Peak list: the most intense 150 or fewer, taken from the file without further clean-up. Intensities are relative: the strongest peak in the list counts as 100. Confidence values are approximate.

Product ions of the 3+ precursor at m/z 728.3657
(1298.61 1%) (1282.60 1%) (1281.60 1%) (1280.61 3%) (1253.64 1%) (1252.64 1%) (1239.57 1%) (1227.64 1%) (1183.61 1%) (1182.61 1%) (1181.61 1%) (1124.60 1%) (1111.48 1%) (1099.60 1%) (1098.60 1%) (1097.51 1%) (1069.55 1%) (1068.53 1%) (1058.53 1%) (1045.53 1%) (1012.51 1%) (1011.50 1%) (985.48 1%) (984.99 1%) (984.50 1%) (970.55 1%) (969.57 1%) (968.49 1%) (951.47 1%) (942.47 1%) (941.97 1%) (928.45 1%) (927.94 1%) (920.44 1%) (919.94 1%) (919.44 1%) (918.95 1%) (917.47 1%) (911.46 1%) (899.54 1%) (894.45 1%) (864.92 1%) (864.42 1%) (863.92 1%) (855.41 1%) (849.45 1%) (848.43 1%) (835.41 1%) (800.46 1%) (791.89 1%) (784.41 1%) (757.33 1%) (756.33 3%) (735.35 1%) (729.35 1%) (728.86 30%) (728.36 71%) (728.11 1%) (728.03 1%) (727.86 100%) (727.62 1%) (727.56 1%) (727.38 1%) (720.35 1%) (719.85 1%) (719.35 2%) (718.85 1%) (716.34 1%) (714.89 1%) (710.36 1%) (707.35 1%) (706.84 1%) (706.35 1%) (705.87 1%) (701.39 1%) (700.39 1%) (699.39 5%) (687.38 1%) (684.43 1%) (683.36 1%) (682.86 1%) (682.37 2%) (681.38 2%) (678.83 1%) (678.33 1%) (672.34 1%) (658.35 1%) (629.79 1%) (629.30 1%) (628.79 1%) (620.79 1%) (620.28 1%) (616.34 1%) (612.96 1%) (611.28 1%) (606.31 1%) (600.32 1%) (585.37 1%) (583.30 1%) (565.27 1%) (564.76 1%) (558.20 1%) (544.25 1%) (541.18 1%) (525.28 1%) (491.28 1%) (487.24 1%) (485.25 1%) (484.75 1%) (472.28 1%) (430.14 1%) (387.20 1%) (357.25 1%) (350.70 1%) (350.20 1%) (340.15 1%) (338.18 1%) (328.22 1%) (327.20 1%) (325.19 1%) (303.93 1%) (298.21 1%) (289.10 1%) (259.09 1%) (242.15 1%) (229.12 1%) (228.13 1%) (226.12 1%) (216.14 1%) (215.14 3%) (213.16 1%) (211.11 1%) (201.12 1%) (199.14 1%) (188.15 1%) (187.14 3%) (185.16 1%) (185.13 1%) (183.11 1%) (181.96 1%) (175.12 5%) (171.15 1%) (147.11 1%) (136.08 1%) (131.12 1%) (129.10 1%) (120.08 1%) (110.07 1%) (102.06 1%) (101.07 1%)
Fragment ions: a2 at 187.14, b2 at 215.14, y8 at 1011.50, y16 2+ at 863.92, immonium Q at 101.07, y10 at 1181.61, y16 2+ 13C at 864.42, immonium Y at 136.08, y17-NH3 2+ at 919.44, int. LAG at 242.15, y1-H2O at 129.10, y7 at 848.43, y10 13C at 1182.61, y8 13C at 1012.51, y17-NH3 2+ 13C at 919.94, y6 at 735.35, y11 at 1252.64, y16 2+ 13C2 at 864.92, y18 2+ at 984.50, y18 2+ 13C at 984.99, y17 2+ 13C at 928.45, y17-NH3 2+ 13C2 at 920.44, y1 at 147.11, y4 at 491.28, y17-H2O 2+ at 918.95, b3 at 328.22, y17 2+ at 927.94, immonium E at 102.06, y11 13C at 1253.64, y5 at 606.31, y14 2+ at 791.89, b11 at 1058.53, b2 13C at 216.14, y10 13C2 at 1183.61, y16-NH3 2+ at 855.41, a2 13C at 188.15, y15 2+ at 835.41
Putative peptide: TLLQGSGC[Carbamidomethyl]LAGIYLEDSKEK selected as M+1
Confidence: low
Could also be: TLLQ[Deamidated]GSGC[Carbamidomethyl]LAGIYLEDSKEK, very low
A deamidated peptide is hard to tell from a heavier isotope of the unmodified one.
From protein: Plectin (Plec, Q9QXS1); Residues: 3493-3512; Species: Mus musculus; Precursor neutral mass: 2182.075 Da (M+1 peak)

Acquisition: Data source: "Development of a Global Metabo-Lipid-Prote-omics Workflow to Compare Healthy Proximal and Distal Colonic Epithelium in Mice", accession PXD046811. Species sampled: Mus musculus. The sample: genotype: wild type; health: healthy. The digestion used trypsin. Mass spectrometer: Q Exactive HF-X. Fragmentation method: HCD.